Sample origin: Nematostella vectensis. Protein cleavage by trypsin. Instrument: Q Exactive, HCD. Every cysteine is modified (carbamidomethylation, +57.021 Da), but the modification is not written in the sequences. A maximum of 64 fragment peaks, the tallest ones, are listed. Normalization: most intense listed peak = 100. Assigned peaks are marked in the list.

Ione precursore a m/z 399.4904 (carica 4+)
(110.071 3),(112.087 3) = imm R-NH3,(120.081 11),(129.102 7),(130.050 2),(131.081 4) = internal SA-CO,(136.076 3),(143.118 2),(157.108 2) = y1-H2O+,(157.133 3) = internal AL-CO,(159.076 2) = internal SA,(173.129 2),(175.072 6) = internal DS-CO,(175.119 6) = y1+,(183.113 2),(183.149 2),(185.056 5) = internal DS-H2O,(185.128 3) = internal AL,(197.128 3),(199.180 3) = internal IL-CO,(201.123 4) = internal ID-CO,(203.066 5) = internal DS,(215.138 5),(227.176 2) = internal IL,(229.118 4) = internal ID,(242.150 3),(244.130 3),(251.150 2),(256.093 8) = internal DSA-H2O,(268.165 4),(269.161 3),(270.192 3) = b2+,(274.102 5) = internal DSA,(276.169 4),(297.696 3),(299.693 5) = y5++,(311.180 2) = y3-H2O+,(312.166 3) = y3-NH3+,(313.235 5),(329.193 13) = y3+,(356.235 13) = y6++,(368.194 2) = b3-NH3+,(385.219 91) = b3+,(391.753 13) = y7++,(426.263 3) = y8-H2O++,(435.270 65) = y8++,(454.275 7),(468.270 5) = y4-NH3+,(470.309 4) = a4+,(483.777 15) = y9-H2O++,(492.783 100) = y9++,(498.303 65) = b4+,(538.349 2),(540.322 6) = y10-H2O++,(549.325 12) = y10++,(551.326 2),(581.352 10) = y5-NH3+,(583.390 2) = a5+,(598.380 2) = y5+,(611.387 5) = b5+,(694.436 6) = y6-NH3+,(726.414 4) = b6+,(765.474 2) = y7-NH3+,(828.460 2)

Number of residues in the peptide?
The peptide is 14 residues long.

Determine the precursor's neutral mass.
Computed: 1593.932 Da. Method: (m/z − 1.00728) × 4.

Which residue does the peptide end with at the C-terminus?
Arginine, symbol R.

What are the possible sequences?
RIDILDSALLRPGR, probability 99%